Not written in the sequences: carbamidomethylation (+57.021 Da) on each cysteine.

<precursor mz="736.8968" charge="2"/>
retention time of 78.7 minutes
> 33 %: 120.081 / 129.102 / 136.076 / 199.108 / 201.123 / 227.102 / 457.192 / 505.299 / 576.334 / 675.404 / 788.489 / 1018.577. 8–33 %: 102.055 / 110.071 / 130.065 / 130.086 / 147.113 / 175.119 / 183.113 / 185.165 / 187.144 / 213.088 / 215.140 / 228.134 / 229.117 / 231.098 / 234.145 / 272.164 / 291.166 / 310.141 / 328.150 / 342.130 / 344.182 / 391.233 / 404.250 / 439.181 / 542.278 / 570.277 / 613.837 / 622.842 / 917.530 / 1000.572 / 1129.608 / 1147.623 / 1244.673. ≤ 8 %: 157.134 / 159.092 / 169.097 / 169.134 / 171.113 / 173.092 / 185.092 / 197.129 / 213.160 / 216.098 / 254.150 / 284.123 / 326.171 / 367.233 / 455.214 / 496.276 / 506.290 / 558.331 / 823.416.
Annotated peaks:
m/z 147.113: y1
m/z 234.145: y2
m/z 291.166: y3
m/z 404.250: y4
m/z 505.299: y5
m/z 576.334: y6
m/z 675.404: y7
m/z 788.489: y8
m/z 917.530: y9
m/z 1018.577: y10
m/z 1147.623: y11
m/z 1244.673: y12
m/z 622.842: y12 2+
m/z 229.117: b2
m/z 326.171: b3
m/z 455.214: b4
m/z 129.102: y1-H2O
m/z 130.086: y1-NH3
m/z 1000.572: y10-H2O
m/z 1129.608: y11-H2O
m/z 613.837: y12-H2O 2+
m/z 201.123: a2
m/z 171.113: int VA
m/z 173.092: int AT
m/z 185.092: int DP-CO
m/z 185.165: int IV-CO
m/z 187.144: int TL-CO
m/z 197.129: int TL-H2O
m/z 199.108: int PE-CO
m/z 213.088: int DP
m/z 213.160: int IV
m/z 215.140: int TL
m/z 227.102: int PE
m/z 231.098: int ET
m/z 310.141: int PET-H2O
m/z 328.150: int PET
m/z 342.130: int DPE
m/z 344.182: int TEI
m/z 457.192: int PETE
m/z 570.277: int PETEI
m/z 102.055: Imm-E
Best match: LDPETEIVATLGSK
Match probability: 0.99
Modified residues: none
Elemental formula: C64H109N15O24
Bonds covered: 12 of 13
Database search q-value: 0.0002
Order not fixed by the main ion series: L1-D2

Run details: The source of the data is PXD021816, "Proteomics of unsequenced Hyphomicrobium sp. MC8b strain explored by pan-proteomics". Species of origin: Hyphomicrobium sp. MC8b. Sample details: strain: MC8b; material: cells; medium: mineral minimal medium; time: exponential phase; genome: PRJEB40967. Protease used: trypsin. The measurements were made on Q Exactive HF.